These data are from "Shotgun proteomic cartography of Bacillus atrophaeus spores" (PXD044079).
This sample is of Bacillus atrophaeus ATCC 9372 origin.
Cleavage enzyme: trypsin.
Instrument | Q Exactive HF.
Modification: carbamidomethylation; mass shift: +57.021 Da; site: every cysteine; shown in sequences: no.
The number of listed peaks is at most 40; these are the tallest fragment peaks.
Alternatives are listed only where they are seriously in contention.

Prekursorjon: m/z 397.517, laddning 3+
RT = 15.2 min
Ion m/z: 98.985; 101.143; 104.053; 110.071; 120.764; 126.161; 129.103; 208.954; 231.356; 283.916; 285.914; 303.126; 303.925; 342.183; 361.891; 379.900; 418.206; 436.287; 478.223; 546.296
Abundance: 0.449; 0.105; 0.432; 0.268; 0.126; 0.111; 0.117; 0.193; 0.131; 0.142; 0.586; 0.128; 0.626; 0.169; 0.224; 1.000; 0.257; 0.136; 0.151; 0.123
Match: MNFDHKENR
How sure: fairly high
Modified residues: none | Calculated monoisotopic mass: 1189.5298 Da | Matched intensity: 23% | Cleavages seen: 3 of 8 | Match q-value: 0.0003 | Protein match: cysteine-S-conjugate beta-lyase (BATR1942_13565, A0ABN3ZDB3) | Location: 1-9 | Taxon: Bacillus atrophaeus | Precursor neutral mass: 1189.529 Da | Residues the ladder does not order: M1-D4, E7-R9
Identified fragments: 418.206 -> y(3) | 546.296 -> y(4) | 342.183 -> y(5)++ | 104.053 -> imm(M) | 110.071 -> imm(H)